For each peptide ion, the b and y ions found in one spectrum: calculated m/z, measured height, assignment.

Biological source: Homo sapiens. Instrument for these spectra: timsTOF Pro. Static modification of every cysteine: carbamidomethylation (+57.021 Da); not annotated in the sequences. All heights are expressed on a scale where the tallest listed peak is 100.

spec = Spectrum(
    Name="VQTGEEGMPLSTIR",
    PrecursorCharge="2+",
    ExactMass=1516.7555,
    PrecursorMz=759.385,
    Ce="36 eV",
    mass=[228.134, 329.182, 589.367, 686.420, 701.310, 1189.588, 817.460, 476.283, 874.482, 1003.524, 644.289, 832.351],
    i=[100, 95, 93, 91, 76, 75, 51, 49, 49, 44, 42, 18],
    ann=["b2", "b3", "y5", "y6", "b7", "y11", "y7", "y4", "y8", "y9", "b6", "b8"]
)

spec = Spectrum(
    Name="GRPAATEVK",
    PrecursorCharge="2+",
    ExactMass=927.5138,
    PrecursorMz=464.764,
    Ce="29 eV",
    mass=[683.347, 554.305, 453.257, 214.130, 246.181, 782.416, 715.398, 375.224, 382.220, 547.309, 618.346, 476.271],
    i=[100, 34, 19, 19, 17, 11, 9, 9, 7, 7, 5, 2],
    ann=["b7", "b6", "b5", "b2", "y2", "b8", "y7", "y3", "b4", "y5", "y6", "y4"]
)

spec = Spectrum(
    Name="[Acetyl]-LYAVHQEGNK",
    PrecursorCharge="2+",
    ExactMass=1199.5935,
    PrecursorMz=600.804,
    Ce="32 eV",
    mass=[319.165, 712.337, 447.220, 883.431, 882.443, 390.202, 575.278, 1054.495, 1045.506, 940.452, 811.406],
    i=[100, 73, 52, 28, 24, 23, 23, 17, 16, 8, 8],
    ann=["b2", "y6", "y4", "b7", "y8", "b3", "y5", "b9", "y9", "b8", "y7"]
)

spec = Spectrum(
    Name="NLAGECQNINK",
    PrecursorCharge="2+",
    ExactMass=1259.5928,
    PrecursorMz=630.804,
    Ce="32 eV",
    mass=[776.372, 299.171, 1146.557, 1033.473, 488.283, 261.156, 645.266, 616.341, 773.325, 485.235, 962.436, 374.240],
    i=[100, 54, 49, 48, 48, 45, 44, 40, 40, 29, 27, 22],
    ann=["y6", "b3", "y10", "y9", "y4", "y2", "b6", "y5", "b7", "b5", "y8", "y3"]
)

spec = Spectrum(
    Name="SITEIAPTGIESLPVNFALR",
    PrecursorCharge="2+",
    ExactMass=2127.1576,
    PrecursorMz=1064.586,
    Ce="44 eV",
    mass=[431.214, 615.335, 816.473, 544.298, 929.557, 302.171, 719.420, 288.203, 712.388, 1145.631, 870.457, 1312.699, 359.240, 813.435, 983.541, 1508.821, 1315.737, 1584.874, 1016.589, 1416.785, 1513.837, 620.352, 1409.752, 506.309, 1258.715, 1112.583],
    i=[100, 93, 72, 69, 56, 48, 41, 37, 36, 36, 35, 30, 27, 25, 23, 22, 20, 19, 18, 16, 16, 15, 9, 8, 6, 6],
    ann=["b4", "b6", "y7", "b5", "y8", "b3", "y6", "y2", "b7", "y10", "b9", "b13", "y3", "b8", "b10", "b15", "y12", "y15", "y9", "y13", "y14", "y5", "b14", "y4", "y11", "b11"]
)

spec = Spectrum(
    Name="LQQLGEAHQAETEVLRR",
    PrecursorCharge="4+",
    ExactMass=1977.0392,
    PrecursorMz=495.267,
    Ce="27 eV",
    mass=[748.384, 487.275, 551.304, 619.834, 387.235, 655.352, 272.190, 804.926, 370.208, 543.373, 444.304, 242.150, 719.873, 331.220, 672.415, 773.463, 868.956, 973.543, 824.420, 902.505, 1101.601],
    i=[100, 43, 42, 36, 31, 30, 29, 28, 26, 20, 16, 16, 16, 14, 10, 8, 6, 6, 6, 3, 3],
    ann=["y13^2", "y8^2", "y9^2", "y10^2", "y6^2", "y11^2", "y4^2", "y14^2", "b3", "y4", "y3", "b2", "y12^2", "y2", "y5", "y6", "y15^2", "y8", "b15^2", "y7", "y9"]
)

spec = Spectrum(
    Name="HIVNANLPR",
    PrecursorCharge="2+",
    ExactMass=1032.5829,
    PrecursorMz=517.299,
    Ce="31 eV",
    mass=[783.447, 251.150, 684.379, 570.336, 272.172, 896.531, 350.219, 535.299, 499.299, 385.256, 464.262, 762.426, 649.342],
    i=[100, 31, 16, 12, 11, 11, 10, 10, 8, 8, 7, 5, 4],
    ann=["y7", "b2", "y6", "y5", "y2", "y8", "b3", "b5", "y4", "y3", "b4", "b7", "b6"]
)